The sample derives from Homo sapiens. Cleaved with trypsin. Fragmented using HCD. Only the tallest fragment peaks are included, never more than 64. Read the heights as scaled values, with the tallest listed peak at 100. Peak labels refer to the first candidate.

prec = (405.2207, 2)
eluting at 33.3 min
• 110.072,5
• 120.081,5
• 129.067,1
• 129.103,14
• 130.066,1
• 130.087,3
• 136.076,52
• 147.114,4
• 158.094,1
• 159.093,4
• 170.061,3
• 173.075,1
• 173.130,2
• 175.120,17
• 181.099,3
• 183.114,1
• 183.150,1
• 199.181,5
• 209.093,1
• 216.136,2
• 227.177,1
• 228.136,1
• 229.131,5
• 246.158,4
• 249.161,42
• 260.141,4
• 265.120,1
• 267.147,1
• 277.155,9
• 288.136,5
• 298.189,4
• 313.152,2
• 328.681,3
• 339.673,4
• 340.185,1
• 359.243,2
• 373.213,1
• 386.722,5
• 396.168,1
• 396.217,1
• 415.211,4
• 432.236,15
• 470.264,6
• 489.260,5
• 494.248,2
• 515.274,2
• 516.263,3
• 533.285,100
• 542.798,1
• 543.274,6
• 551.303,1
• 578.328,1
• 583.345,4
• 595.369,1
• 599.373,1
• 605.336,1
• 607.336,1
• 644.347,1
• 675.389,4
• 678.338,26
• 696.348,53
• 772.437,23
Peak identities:
imm(Y) 136.08
y1-NH3 158.09
imm(W) 159.09
y1 175.12
y2-NH3 229.13
y2 246.16
a2 249.16
internal TW-CO 260.14
internal YT 265.12
y4²⁺ 267.15
b2 277.16
internal TW 288.14
y5-H2O²⁺ 339.67
precursor-H2O²⁺ 396.22
y3-NH3 415.21
y3 432.24
y4-H2O 515.27
y4-NH3 516.26
y4 533.29
y5-H2O 678.34
y5 696.35
Interpretation: IYTWAR [0.99]
Molecular formula: C39H56N10O9
Calculated mass: 808.4232 Da
Intensity explained: 72%